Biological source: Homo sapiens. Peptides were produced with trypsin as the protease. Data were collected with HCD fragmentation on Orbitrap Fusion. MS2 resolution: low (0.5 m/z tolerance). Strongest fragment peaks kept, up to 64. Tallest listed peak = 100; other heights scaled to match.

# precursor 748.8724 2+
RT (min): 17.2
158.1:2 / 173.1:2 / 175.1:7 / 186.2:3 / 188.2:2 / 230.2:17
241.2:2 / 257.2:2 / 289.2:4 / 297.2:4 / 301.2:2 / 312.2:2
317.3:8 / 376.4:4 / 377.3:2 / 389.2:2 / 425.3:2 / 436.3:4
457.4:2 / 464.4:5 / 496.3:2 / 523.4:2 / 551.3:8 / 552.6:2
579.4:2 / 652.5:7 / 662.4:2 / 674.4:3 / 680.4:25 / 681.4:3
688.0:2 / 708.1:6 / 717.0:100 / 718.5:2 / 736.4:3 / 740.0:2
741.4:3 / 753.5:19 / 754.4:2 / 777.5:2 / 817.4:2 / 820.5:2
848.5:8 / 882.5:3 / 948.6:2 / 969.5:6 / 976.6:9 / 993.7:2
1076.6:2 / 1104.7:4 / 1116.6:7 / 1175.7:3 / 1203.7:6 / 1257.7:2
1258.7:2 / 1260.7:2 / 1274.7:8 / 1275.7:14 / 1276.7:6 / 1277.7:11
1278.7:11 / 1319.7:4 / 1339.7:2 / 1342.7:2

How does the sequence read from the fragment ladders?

For the precursor at m/z 748.8724 in charge state 2+, the neutral mass is 1495.730 Da.

The b ladder begins at 1.007 (a proton) and is read from the N-terminus:
b1 317.3: +316.3 = S with the terminal +229.16
b2 464.4: +147.1 = F
b3 551.3: +86.9 = S
b4 680.4: +129.1 = E
b5 777.5: +97.1 = P
b6 848.5: +71.0 = A
b7 976.6: +128.1 = Q
b8 1104.7: +128.1 = Q
b9 1175.7: +71.0 = A
Subtracting water and the last b ion from MH+: 303.0 = a mass that would fit F + R, or M(+15.99) + R

That gives [TMT6plex]-SFSEPAQQA[303.0 Da]; these steps do not settle the rest.

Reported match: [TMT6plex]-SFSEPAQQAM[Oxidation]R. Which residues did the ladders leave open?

Gap 303.0 -> M[Oxidation]R (303.137)
Whole peptide: calculated 1495.729 Da, measured 1495.730.

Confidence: 99%
Labelled peaks: 680.4 [b4], 976.6 [b7], 848.5 [b6], 317.3 [b1], 551.3 [b3], 175.1 [y1], 652.5 [a4], 464.4 [b2], 1104.7 [b8], 436.3 [a2], 289.2 [a1], 681.4 [b4 M+1], 1175.7 [b9], 1076.6 [a8], 523.4 [a3], 817.4 [y7], 948.6 [a7], 740.0 [parent-H2O++], 777.5 [b5], 158.1 [y1-NH3], 662.4 [b4-H2O]